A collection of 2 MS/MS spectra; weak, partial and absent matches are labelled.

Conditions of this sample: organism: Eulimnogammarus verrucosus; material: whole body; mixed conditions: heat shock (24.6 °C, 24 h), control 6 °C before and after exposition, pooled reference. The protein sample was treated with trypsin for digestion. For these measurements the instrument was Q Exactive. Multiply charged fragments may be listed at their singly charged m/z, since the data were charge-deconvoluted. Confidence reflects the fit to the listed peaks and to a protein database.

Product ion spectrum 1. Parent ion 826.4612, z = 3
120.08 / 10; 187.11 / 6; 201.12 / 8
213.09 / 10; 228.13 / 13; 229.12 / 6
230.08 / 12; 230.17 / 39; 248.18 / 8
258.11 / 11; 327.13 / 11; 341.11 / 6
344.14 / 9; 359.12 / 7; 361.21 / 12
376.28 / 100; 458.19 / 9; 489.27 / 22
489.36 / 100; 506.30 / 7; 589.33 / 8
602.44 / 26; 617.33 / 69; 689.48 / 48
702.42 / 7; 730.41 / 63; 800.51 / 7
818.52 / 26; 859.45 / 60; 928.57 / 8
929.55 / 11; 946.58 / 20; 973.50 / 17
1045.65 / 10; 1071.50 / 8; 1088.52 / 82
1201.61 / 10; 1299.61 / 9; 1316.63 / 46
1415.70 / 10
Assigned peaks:
ion	m/z
tag ion	230.17
int END-18	341.11
int END	359.12
y1	376.28
int NDID	458.19
y2	489.36
y3	602.44
y4	689.48
y5-18	800.51
y5	818.52
y6-18	928.57
y6-17	929.55
y6	946.58
y7	1045.65
Best match: [+229.1629]-M[+15.9949]QQLENDIDVVQESLLK[+229.1629] picked at isotope +1
Match confidence: likely
Alternative assignments: [+229.1629]-M[+15.9949]QQLEN[+0.9840]DIDVVQESLLK[+229.1629], long shot
Deamidation and a 13C precursor both add about 1 Da.

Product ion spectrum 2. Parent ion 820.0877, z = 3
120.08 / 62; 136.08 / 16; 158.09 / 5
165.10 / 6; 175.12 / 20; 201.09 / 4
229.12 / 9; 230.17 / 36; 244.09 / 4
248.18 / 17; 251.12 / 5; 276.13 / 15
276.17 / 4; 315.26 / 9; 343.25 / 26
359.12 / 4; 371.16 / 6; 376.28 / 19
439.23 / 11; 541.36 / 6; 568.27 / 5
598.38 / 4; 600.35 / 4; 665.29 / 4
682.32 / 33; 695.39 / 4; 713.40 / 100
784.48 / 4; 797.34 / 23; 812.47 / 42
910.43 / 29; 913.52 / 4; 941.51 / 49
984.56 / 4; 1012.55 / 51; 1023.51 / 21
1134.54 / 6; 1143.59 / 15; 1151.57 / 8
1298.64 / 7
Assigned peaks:
ion	m/z
imm F	120.08
imm Y	136.08
y1-17	158.09
y1	175.12
int EA	201.09
int VE	229.12
tag ion	230.17
int NE	244.09
int FQ	276.13
y2	276.17
a1	315.26
b1	343.25
int DNE	359.12
int PTGD	371.16
y3	439.23
b3	541.36
y4	568.27
b4	598.38
y5-17	665.29
y5	682.32
b5-18	695.39
b5	713.40
a6	784.48
y6	797.34
b6	812.47
y7	910.43
a7	913.52
b7	941.51
a8	984.56
b8	1012.55
y8	1023.51
y9-17	1134.54
y9	1151.57
y10	1298.64
Best match: [+229.1629]-LPTGDVEAM[+15.9949]FQLLDNEYTR picked at isotope +1
Match confidence: near certain
Modifications: a TMT 6/10/11-plex tag on the N-terminus and oxidation on M9 | Calculated mass: 2456.2096 Da